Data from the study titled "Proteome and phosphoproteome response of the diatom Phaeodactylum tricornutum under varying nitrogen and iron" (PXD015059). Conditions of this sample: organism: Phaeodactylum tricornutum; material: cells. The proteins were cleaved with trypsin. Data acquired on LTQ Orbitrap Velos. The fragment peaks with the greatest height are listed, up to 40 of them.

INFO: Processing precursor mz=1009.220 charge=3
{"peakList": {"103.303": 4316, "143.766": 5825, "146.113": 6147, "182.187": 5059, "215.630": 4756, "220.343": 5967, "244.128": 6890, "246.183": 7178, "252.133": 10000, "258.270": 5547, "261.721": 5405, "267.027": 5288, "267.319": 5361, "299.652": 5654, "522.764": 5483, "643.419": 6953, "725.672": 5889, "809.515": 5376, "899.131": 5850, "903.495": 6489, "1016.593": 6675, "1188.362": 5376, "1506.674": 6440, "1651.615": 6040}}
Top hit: AATMEPVATVLSAPATVTNALLEMVNLAVK (prob. 60%)
Observed mass: 3024.638 Da
Annotation: 246.183 = y2; 643.419 = y6; 244.128 = b3; 1016.593 = y9; 903.495 = y8